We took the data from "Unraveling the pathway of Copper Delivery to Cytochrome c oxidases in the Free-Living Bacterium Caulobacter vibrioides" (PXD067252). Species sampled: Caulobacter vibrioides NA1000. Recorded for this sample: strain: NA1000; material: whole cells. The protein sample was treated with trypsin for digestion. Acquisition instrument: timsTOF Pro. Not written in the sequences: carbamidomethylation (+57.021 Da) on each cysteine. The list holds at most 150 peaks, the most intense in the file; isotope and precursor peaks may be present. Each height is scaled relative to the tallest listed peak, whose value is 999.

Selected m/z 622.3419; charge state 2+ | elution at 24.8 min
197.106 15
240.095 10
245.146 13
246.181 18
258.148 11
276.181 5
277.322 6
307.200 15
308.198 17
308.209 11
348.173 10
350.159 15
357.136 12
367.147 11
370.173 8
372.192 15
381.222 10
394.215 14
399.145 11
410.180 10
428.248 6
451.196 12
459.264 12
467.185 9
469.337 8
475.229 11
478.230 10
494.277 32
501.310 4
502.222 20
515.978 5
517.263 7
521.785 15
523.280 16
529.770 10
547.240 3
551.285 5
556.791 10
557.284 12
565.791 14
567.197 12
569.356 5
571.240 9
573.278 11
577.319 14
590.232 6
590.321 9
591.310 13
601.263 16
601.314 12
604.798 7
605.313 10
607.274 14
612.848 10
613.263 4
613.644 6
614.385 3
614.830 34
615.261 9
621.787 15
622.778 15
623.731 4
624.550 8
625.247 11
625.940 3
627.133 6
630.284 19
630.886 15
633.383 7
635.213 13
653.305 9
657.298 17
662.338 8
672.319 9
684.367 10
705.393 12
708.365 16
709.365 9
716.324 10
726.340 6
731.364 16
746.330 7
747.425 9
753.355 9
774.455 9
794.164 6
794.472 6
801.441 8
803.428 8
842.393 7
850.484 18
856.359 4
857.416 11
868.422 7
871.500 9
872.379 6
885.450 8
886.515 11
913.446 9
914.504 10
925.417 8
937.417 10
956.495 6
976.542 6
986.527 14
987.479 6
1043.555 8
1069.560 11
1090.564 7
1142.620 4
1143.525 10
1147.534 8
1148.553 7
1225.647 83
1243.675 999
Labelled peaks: 501.310 -> y5+ | 871.500 -> y8+ | 986.527 -> y9+ | 502.222 -> b4+ | 630.284 -> b5+ | 372.192 -> b6++ | 885.450 -> b8+ | 956.495 -> b9+ | 1069.560 -> b10+ | 613.263 -> b5-NH3+ | 726.340 -> b6-NH3+ | 868.422 -> b8-NH3+ | 1243.675 -> prec+
First choice: RTDEQIAAALR, high
Theoretical neutral mass: 1242.6680 Da | Mass error: +1.0 ppm | Protein match: ABC-2 type transport system permease protein (CCNA_00880, A0A0H3C6Q8) | Protein positions: 502-512 | Protein's organism: Caulobacter vibrioides | Precursor neutral mass: 1242.669 Da | Order taken from the database: R1-T2